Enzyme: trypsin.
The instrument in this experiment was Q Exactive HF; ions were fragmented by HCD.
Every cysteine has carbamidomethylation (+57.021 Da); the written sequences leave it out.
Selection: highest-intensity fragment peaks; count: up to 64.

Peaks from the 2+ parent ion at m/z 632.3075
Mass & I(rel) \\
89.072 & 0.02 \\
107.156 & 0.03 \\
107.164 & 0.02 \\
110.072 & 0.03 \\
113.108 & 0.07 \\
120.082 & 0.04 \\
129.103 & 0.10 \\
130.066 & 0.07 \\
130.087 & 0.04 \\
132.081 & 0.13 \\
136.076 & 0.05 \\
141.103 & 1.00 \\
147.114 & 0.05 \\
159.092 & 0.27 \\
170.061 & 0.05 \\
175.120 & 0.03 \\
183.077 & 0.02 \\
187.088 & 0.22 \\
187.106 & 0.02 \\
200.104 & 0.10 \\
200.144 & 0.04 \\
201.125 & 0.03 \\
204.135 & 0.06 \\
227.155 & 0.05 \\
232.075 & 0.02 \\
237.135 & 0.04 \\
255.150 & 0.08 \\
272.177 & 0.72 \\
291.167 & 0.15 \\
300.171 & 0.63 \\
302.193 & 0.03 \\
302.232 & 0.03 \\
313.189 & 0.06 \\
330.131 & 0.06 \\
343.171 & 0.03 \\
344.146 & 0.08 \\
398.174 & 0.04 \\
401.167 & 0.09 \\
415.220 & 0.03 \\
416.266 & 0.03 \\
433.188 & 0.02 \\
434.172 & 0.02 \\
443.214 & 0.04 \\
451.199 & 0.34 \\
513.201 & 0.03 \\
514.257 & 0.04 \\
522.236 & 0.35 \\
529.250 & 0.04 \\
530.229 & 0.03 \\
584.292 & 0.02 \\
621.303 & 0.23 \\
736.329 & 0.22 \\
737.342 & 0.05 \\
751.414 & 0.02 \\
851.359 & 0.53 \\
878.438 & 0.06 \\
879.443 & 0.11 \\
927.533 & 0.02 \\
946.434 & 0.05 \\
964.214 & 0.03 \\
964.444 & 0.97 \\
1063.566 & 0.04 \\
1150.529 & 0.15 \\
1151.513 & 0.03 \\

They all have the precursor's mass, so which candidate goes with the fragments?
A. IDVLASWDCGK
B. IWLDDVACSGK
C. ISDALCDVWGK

Choose B, IWLDDVACSGK.

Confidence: almost certain
Identified fragments: 147.114 is y1; 204.135 is y2; 291.167 is y3; 451.199 is y4; 522.236 is y5; 621.303 is y6; 736.329 is y7; 851.359 is y8; 964.444 is y9; 1150.529 is y10; 300.171 is b2; 129.103 is y1-H2O; 130.087 is y1-NH3; 187.106 is y2-NH3; 433.188 is y4-H2O; 434.172 is y4-NH3; 946.434 is y9-H2O; 272.177 is a2; 232.075 is internal AC; 330.131 is internal DDV; 344.146 is internal LDD; 401.167 is internal DDVA; 443.214 is internal LDDV; 530.229 is internal WLDD; 159.092 is W immonium